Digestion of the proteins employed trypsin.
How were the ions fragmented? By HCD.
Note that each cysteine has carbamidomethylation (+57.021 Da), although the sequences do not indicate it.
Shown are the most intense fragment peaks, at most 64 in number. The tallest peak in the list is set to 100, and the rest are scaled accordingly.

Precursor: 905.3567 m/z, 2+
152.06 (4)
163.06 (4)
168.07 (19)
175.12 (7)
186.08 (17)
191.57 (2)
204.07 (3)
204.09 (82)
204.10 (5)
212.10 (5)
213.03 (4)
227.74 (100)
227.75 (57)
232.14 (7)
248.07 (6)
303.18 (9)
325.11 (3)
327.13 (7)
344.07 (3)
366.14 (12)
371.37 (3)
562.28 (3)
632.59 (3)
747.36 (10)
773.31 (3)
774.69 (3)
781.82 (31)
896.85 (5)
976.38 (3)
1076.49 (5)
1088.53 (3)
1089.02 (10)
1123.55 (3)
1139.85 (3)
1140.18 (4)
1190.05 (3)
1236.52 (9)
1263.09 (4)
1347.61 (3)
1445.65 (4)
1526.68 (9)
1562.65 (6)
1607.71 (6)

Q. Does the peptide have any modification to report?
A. No modification to report.

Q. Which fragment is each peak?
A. 175.12: y1 +R, 232.14: y2 +G, 303.18: y3 +A, 562.28: y5 +CV, 747.36: y7 +GQ, 1076.49: y10 +SNQ, 1236.52: y11 +C, 1562.65: y14 +PND, 781.82: y14(2+), 248.07: b2 +SC, 773.31: y14-NH3(2+), 896.85: p-NH3(2+), 327.13: int. PND

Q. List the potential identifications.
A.
1) SCPNDCSNQGQCVAGR (0.99)

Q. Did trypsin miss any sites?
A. Missed sites: 0.

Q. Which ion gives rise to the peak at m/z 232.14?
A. m/z 232.14 represents y2, namely the last 2 residues (GR), charge 1+.